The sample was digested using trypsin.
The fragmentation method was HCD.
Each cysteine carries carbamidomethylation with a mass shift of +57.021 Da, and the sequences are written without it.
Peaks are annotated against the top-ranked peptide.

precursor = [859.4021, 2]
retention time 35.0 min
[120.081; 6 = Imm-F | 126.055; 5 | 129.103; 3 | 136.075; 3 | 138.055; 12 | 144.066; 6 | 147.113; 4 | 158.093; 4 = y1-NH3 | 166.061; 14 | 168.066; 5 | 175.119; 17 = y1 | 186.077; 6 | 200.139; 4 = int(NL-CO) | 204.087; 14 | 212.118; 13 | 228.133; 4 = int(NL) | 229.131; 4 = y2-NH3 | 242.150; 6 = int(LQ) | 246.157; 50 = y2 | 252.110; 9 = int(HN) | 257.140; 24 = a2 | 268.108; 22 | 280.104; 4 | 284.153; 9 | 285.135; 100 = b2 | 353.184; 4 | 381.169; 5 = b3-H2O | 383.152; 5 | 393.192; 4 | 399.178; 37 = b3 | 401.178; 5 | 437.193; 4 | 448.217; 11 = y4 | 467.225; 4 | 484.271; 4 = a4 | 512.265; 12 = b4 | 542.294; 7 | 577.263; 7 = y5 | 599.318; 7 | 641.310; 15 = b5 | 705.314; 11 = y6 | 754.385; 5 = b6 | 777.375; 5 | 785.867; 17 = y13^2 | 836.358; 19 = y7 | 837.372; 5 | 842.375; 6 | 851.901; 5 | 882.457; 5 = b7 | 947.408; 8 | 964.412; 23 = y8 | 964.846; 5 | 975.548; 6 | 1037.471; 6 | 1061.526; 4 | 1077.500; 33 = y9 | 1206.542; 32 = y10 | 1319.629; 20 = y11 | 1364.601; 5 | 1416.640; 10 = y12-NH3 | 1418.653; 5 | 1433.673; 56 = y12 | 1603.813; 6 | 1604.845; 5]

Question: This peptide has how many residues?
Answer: 14 amino acid residues.

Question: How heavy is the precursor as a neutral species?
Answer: The calculation (m/z − 1.00728) × 2 returns 1716.790 Da.

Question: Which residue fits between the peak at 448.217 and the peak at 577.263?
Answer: Observed 129.046, residue mass 129.043, matched to glutamate (E).

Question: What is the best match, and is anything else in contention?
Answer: FHNLELQMQESDAR 99%

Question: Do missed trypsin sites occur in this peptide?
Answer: There are none.

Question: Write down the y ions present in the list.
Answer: y1, y2, y4, y5, y6, y7, y8, y9, y10, y11, y12 and y13.

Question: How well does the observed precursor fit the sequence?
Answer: The deviation from the calculated m/z of 859.4018 is +0.4 ppm.

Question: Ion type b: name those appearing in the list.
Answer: b2, b3, b4, b5, b6 and b7.